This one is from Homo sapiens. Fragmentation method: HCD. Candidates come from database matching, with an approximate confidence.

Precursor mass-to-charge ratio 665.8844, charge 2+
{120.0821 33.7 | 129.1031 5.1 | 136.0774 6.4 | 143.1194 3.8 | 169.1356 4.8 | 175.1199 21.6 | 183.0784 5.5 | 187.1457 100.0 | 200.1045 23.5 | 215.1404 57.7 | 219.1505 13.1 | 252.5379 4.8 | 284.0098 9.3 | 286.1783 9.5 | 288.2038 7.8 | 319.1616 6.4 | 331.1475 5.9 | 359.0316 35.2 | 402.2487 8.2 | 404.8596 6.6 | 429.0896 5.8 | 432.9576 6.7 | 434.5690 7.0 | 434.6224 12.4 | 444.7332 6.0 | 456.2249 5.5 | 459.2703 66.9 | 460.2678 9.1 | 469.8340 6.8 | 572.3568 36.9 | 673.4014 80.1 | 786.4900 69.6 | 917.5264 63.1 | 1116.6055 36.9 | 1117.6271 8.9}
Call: TLAQMLTLGNIR
Conf.: firm
Other candidates: none
Precursor error: +7.8 ppm | Protein: tRNA (adenine(58)-N(1))-methyltransferase non-catalytic subunit TRM6 (TRMT6, Q9UJA5) | Taxon: Homo sapiens
Fragment assignments: 175.1199 [y1+] | 187.1457 [a2+] | 200.1045 [int(AQ)] | 215.1404 [b2+] | 286.1783 [b3+] | 288.2038 [y2+] | 331.1475 [int(AQM)] | 402.2487 [y3+] | 459.2703 [y4+] | 572.3568 [y5+] | 673.4014 [y6+] | 786.4900 [y7+] | 917.5264 [y8+]